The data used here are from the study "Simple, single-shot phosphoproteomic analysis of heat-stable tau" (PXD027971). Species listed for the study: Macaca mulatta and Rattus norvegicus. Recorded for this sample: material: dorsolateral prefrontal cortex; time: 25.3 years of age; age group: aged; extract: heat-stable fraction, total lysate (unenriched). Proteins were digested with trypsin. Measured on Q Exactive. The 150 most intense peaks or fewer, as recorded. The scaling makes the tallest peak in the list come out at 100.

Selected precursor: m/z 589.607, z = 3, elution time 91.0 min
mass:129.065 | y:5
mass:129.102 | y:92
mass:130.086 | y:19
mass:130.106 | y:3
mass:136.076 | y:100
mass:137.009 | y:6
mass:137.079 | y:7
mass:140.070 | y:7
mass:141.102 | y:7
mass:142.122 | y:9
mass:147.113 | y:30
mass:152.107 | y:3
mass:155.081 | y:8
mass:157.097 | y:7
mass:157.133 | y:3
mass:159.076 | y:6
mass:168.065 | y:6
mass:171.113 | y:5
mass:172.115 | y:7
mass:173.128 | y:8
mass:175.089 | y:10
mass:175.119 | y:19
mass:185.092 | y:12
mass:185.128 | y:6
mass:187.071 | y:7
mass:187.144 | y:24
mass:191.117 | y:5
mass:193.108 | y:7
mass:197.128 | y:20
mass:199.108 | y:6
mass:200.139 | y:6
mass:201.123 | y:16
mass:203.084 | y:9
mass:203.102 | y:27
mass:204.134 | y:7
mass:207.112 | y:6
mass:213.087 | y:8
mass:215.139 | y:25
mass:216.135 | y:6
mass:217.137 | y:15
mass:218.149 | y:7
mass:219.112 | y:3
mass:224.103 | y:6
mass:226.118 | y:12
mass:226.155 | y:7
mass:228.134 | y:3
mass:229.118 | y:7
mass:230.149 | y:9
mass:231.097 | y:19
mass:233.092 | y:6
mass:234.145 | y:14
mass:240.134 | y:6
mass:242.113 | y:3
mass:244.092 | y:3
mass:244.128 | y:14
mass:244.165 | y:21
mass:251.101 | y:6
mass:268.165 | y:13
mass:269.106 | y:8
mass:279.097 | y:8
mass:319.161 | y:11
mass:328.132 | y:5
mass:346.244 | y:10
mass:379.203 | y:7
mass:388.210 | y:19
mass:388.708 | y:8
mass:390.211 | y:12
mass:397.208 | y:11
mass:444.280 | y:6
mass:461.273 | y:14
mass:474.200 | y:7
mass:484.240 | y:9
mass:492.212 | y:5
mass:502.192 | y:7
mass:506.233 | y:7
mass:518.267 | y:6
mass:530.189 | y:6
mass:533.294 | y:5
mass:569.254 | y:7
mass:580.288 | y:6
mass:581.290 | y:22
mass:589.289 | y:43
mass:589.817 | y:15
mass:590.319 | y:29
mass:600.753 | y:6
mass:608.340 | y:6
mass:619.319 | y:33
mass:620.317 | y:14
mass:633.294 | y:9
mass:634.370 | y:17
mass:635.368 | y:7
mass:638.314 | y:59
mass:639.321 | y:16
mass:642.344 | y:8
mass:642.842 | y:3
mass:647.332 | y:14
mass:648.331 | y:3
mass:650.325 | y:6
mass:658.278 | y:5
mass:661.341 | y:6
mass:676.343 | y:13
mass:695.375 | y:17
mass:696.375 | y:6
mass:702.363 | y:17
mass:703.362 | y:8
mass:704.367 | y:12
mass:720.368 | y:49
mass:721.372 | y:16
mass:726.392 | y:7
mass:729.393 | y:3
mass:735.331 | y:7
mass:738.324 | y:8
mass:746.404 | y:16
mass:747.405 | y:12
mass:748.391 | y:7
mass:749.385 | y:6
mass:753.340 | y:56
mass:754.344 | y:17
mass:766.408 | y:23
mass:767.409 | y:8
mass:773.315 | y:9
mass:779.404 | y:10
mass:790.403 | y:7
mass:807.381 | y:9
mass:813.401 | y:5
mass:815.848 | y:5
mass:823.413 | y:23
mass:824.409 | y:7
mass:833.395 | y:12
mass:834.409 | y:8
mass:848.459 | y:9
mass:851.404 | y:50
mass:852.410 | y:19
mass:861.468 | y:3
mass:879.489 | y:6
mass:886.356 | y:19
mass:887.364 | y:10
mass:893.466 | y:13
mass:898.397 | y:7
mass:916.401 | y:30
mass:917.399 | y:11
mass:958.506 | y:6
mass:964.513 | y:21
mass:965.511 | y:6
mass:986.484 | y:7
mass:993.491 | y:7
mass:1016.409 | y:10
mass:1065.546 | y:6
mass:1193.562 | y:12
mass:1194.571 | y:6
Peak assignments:
* 147.113 = y1
* 234.145 = y2
* 397.208 = y3
* 199.108 = y3++
* 484.240 = y4
* 581.290 = y5
* 638.314 = y6
* 753.340 = y7
* 916.401 = y8
* 201.123 = b2
* 619.319 = b5
* 720.368 = b6
* 851.404 = b7
* 129.102 = y1-H2O
* 130.086 = y1-NH3
* 216.135 = y2-H2O
* 735.331 = y7-H2O
* 898.397 = y8-H2O
* 702.363 = b6-H2O
* 833.395 = b7-H2O
* 173.128 = a2
* 823.413 = a7
* 224.103 = int(GPS-H2O)
* 242.113 = int(GPS)
* 506.233 = int(SRFD)
* 136.076 = Imm-Y
* 130.106 = y1-H2O 13C
* 137.079 = Imm-Y 13C
* 620.317 = b5 13C
* 639.321 = y6 13C
* 703.362 = b6-H2O 13C
* 721.372 = b6 13C
* 754.344 = y7 13C
* 852.410 = b7 13C
* 917.399 = y8 13C
Match: ISRFDTMYDGPSYSK
Match probability: 0.99
Elemental formula: C78H115N19O26S
Calculated mass: 1765.7981 Da
Matched intensity: 42%
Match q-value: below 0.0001
Protein's organism: Macaca mulatta
Precursor neutral mass: 1765.799 Da
Order not shown by the fragments: I1-S2, R3-D5